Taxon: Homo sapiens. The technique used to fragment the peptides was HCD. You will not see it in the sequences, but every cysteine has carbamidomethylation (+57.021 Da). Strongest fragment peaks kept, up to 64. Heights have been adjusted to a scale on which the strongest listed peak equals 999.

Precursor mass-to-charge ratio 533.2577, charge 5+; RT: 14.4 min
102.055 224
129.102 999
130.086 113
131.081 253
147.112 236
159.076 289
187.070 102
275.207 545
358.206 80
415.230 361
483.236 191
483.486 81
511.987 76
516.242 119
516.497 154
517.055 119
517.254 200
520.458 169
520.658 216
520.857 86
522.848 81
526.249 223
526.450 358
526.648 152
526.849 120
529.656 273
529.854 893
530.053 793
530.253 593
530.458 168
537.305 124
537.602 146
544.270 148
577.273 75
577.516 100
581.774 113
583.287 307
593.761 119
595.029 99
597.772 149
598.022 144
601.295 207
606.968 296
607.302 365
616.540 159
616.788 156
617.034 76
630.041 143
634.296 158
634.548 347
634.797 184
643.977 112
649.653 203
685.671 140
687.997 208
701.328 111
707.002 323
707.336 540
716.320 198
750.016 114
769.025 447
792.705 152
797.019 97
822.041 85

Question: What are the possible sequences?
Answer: KASAGEGDQAHREQGKEQAM[+15.9949]FDKK
Conf.: 0.99
Also possible: n/a

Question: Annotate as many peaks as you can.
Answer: 102.055 = imm E, 129.102 = y1-H2O, 130.086 = y1-NH3, 147.112 = y1, 275.207 = y2, 358.206 = b4, 415.230 = b5, 520.458 = p-CH4SO^5, 520.658 = p-CH4SO^5 iso1, 520.857 = p-CH4SO^5 iso2, 529.656 = p-H2O^5, 529.854 = p-NH3^5, 530.053 = p-NH3^5 iso1, 530.253 = p-NH3^5 iso2, 530.458 = p-NH3^5 iso3, 537.305 = y4, 537.602 = y13^3, 544.270 = b6, 583.287 = y14^3, 601.295 = b7, 606.968 = y15^3, 607.302 = y15^3 iso1, 649.653 = y16^3, 687.997 = y17^3, 707.002 = y18^3, 707.336 = y18^3 iso1, 716.320 = b8, 750.016 = y19^3, 769.025 = y20^3, 792.705 = y21^3

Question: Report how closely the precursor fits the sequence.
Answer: The calculated value is m/z 533.2586, and the resulting error is -1.7 ppm.

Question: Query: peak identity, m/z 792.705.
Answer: The ion observed at m/z 792.705 is y21^3. It represents the last 21 residues (AGEGDQAHREQGKEQAMFDKK), charge 3+.

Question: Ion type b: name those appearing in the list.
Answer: b4, b5, b6, b7 and b8.

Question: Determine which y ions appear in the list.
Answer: y1, y2, y4, y13, y14, y15, y16, y17, y18, y19, y20 and y21.